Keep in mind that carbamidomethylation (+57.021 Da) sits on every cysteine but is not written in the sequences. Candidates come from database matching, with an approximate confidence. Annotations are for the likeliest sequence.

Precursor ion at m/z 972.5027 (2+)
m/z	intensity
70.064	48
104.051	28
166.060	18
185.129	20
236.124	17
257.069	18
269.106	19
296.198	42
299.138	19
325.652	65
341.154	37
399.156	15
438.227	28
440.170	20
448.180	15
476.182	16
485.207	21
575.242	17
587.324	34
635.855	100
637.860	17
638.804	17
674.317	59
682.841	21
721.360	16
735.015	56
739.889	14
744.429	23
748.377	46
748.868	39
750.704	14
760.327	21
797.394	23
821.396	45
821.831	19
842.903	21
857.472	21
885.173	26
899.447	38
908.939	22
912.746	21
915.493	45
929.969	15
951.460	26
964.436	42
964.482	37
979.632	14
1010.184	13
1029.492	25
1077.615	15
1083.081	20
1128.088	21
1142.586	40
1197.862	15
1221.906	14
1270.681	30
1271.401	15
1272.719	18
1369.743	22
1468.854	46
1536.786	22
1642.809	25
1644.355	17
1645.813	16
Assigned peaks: y10++ 635.855, b6 674.317, P immonium 70.064, b8 915.493, y9 1142.586, b15++ 899.447, y10 1270.681, M immonium 104.051, y3 438.227, y8 1029.492, y11 1369.743, b5 575.242, b4 476.182
Likeliest peptide: TCDVVVKLPDMILYQK and a sodium ion in place of a proton (+21.982 Da), position not fixed by the fragments - 0.40
Neutral mass: 1942.991 Da

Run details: The peptides come from proteins digested with trypsin. How were the ions fragmented? By CID.